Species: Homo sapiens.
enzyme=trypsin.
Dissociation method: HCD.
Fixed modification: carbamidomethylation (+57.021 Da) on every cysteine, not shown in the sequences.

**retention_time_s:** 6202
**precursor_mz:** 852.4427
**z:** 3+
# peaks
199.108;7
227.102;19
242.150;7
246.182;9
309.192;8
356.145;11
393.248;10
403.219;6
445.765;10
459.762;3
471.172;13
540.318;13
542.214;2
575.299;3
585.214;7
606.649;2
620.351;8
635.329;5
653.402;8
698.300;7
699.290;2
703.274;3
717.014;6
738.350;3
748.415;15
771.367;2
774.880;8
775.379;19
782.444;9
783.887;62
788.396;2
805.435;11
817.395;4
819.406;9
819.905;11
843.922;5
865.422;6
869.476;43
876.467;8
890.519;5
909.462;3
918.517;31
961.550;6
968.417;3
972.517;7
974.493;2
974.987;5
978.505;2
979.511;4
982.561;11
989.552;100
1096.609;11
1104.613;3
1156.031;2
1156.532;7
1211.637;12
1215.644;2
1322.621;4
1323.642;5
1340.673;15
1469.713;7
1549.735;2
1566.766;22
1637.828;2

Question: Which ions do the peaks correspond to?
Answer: 246.182 [y2 +VK] | 393.248 [y3 +F] | 540.318 [y4 +F] | 653.402 [y5 +I] | 782.444 [y6 +E] | 869.476 [y7 +S] | 982.561 [y8 +L] | 1096.609 [y9 +N] | 1211.637 [y10 +D] | 1340.673 [y11 +E] | 1469.713 [y12 +E] | 1566.766 [y13 +P] | 783.887 [y13++] | 819.406 [y14++ +A] | 242.150 [b2 +LQ] | 620.351 [b5 +LHQ] | 748.415 [b6 +Q] | 805.435 [b7 +G] | 403.219 [b7++] | 918.517 [b8 +L] | 459.762 [b8++] | 989.552 [b9 +A] | 1215.644 [b11 +PE] | 843.922 [b15++] | 1323.642 [y11-NH3] | 1549.735 [y13-NH3] | 774.880 [y13-H2O++] | 775.379 [y13-NH3++] | 972.517 [b9-NH3] | 890.519 [a8] | 199.108 [int. PE-CO] | 227.102 [int. PE] | 356.145 [int. PEE] | 471.172 [int. PEED] | 585.214 [int. PEEDN] | 698.300 [int. PEEDNL] | 819.905 [y14++ isotope]

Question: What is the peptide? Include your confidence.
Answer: LQLHQQGLAPEEDNLSEIFFVK, probability 99%

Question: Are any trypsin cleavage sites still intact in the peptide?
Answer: No site was missed.

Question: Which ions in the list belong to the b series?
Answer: b2, b5, b6, b7, b8, b9, b11 and b15.